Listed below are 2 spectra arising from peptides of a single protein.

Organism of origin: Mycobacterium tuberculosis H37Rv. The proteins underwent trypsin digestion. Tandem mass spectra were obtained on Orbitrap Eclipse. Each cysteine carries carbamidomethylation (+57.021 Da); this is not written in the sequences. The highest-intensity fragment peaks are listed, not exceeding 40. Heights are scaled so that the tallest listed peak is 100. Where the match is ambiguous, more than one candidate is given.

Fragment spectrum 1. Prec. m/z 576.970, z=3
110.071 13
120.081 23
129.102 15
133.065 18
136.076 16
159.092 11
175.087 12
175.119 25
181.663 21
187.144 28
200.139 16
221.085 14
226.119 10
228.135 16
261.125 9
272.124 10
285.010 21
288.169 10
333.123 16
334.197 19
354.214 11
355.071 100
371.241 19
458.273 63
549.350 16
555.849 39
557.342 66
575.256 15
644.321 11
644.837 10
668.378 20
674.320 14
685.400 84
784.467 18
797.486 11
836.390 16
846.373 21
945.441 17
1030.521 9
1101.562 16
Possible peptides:
1. GQM[Oxidation]LEVGDVVQVSPVR (99%)
Annotated peaks:
y6	685.400
y5	557.342
y4	458.273
y1	175.119
b8	846.373
y6-NH3	668.378
y3	371.241
y6-H2O²⁺	334.197
y7	784.467
b9	945.441
internal VQ-CO	200.139
internal VQ	228.135
b3	333.123
b5	575.256
b6	674.320
y3-NH3	354.214
internal VGD	272.124
internal M[Oxidation]L	261.125

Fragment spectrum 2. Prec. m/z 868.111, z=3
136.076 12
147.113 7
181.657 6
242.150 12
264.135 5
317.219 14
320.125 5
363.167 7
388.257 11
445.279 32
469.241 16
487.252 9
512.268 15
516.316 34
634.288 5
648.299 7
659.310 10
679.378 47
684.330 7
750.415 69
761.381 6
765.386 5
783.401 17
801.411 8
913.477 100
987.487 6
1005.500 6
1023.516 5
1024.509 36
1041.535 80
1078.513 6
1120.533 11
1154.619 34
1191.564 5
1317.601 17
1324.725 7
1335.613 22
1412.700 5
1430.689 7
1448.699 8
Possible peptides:
1. GTGTGINTVGFDASGLIQYAYAGAGLK (99%)
Annotated peaks:
y9	913.477
y10	1041.535
y8	750.415
y7	679.378
y10-NH3	1024.509
y11	1154.619
y6	516.316
y5	445.279
b15	1335.613
b9-H2O	783.401
b15-H2O	1317.601
b6-H2O	469.241
y3	317.219
Imm-Y	136.076
internal IQ	242.150
y4	388.257
b12	1120.533
b6	487.252
b9	801.411
b16	1448.699
b16-H2O	1430.689
y1	147.113
b8-H2O	684.330
internal QYA	363.167
y13	1324.725
b11-H2O	987.487
b11	1005.500
b13	1191.564
internal GFD	320.125

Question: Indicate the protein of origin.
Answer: NLP/P60 family protein (MT1617, Q7D8A9).

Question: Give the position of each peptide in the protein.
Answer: GTGTGINTVGFDASGLIQYAYAGAGLK (90-116), GQMLEVGDVVQVSPVR (159-174).

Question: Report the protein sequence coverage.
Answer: 17% (43 of 249 residues).